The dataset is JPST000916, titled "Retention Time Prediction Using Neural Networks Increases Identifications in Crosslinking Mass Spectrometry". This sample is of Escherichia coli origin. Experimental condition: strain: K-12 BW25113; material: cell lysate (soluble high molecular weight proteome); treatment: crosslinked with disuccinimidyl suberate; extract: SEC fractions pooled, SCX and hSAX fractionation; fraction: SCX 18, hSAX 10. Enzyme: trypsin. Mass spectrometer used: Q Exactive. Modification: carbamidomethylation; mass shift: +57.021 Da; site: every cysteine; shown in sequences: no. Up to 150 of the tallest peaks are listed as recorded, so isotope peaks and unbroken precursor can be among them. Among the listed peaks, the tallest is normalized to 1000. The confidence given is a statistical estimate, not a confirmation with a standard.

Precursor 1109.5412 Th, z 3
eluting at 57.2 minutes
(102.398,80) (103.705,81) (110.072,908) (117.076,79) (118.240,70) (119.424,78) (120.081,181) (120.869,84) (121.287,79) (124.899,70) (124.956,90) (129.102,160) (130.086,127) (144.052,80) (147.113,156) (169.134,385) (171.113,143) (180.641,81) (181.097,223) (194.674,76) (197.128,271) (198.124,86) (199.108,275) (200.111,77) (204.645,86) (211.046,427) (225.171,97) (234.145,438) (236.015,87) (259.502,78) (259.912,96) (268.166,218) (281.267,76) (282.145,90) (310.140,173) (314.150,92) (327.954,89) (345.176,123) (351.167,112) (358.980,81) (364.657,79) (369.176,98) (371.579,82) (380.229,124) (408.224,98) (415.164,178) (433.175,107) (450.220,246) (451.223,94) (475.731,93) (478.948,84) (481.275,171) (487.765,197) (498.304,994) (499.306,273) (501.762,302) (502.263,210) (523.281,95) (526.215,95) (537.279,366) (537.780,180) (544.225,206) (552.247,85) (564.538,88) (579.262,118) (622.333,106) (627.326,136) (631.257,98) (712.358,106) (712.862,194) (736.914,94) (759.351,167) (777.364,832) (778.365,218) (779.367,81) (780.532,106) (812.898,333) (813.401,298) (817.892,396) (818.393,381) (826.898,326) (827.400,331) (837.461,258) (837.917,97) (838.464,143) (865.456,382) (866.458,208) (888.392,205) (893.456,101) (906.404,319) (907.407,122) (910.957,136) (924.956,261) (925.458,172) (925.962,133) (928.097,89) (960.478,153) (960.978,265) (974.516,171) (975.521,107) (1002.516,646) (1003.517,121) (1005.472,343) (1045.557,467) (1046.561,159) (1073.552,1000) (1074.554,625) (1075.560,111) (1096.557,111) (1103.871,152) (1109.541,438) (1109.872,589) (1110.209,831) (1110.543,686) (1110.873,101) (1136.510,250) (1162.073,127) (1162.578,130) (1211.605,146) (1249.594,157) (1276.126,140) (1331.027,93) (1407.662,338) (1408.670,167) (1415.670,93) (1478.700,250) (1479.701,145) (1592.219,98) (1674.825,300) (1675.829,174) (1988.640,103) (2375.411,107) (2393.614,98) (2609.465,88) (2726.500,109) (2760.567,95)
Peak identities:
147.113,y1 +K
234.145,y2 +S
450.220,y4 +SE
579.262,y5 +E
777.364,y7 +PT
906.404,y8 +E
1005.472,y9 +V
1136.510,y10 +M
1249.594,y11 +L
1407.662,y13 +GT
1478.700,y14 +A
1674.825,y16 +PV
837.917,y16^2
498.304,b4
865.456,b7 +YGF
1002.516,b8 +H
501.762,b8^2
1073.552,b9 +A
537.279,b9^2
826.898,b14^2
924.956,b16^2 +PV
960.478,b17^2 +A
129.102,y1-H2O
130.086,y1-NH3
345.176,y3-H2O
759.351,y7-H2O
888.392,y8-H2O
481.275,b4-NH3
627.326,b11-H2O^2
817.892,b14-H2O^2
837.461,a7
974.516,a8
1045.557,a9
1103.871,p-NH3^3
1109.541,p^3
169.134,int(PV-CO)
171.113,int(VA)
181.097,int(PT-H2O)
197.128,int(PV)
199.108,int(PT)
268.166,int(PVA)
433.175,int(PTM[+15.9949]S)
544.225,int(PTESE)
631.257,int(PTESES)
110.072,H immonium
120.081,F immonium
200.111,int(PT)+i
451.223,y4+i
499.306,b4+i
502.263,b8^2+i
537.780,b9^2+i
778.365,y7+i
779.367,y7+2i
818.393,b14-H2O^2+i
827.400,b14^2+i
838.464,a7+i
866.458,b7+i
907.407,y8+i
925.458,b16^2+i
925.962,b16^2+2i
960.978,b17^2+i
975.521,a8+i
1003.517,b8+i
1046.561,a9+i
1074.554,b9+i
1075.560,b9+2i
1109.872,p^3+i
1110.209,p^3+2i
1110.543,p^3+3i
1408.670,y13+i
1479.701,y14+i
1675.829,y16+i
Candidate: RLIDYGFHAPTM[+15.9949]SFPVAGTLMVEPTESESK, confident
Modifications: oxidation on M12
Molecular formula: C148H228N36O47S2
Mass error: +0.6 ppm
Matched intensity: 74%
Backbone bonds with an ion: 16 of 29
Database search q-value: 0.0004
Observed mass: 3325.602 Da